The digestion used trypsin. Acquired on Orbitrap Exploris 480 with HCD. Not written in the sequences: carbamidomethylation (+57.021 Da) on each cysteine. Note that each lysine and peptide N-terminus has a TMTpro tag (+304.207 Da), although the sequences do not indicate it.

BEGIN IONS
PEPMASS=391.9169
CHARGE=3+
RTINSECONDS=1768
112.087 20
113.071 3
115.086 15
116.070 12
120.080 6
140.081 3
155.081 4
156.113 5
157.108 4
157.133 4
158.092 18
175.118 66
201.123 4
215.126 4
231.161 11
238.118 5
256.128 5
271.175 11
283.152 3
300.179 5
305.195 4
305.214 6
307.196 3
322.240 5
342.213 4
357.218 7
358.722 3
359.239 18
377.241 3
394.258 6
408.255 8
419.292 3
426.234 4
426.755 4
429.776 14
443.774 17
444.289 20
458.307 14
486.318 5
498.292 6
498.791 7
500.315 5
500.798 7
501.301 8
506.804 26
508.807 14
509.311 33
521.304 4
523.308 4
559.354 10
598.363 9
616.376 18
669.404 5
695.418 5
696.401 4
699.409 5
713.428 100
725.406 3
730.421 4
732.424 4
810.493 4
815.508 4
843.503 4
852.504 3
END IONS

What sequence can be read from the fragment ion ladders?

The uncharged mass of the precursor at m/z 391.9169 (3+) is 1172.729 Da.

For the y series, read from the C-terminus and start from water plus a proton (19.018):
y1 175.118: +156.100 = R
y3 359.239: +184.121 = maybe A + L/I; order not shown
y4 458.307: +99.068 = V
y5 559.354: +101.047 = T
y6 616.376: +57.022 = G
y7 713.428: +97.052 = P
Remainder from the last y ion to MH+: 460.31 = R with the terminal +304.21

Together the steps give RPGTV<gap 184.121>R, with each open stretch written as its mass.

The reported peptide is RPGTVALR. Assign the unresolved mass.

184.121 Da is AL, whose residues add up to 184.121.
Total: 1172.731 Da calculated, 1172.729 Da from the precursor.

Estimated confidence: confident
Peaks accounted for: 175.118 = y1, 359.239 = y3, 458.307 = y4, 559.354 = y5, 616.376 = y6, 713.428 = y7, 357.218 = y7^2, 231.161 = b1^2, 358.722 = b4^2, 815.508 = b5, 408.255 = b5^2, 443.774 = b6^2, 500.315 = b7^2, 157.108 = y1-H2O, 158.092 = y1-NH3, 271.175 = y2-NH3, 342.213 = y3-NH3, 300.179 = y6-NH3^2, 695.418 = y7-H2O, 696.401 = y7-NH3, 598.363 = b3-NH3, 699.409 = b4-NH3, 155.081 = internal PG, 201.123 = internal TV, 238.118 = internal PGT-H2O, 256.128 = internal PGT, 426.234 = internal PGTVA, 112.087 = R-NH3 immonium, 305.214 = intact tag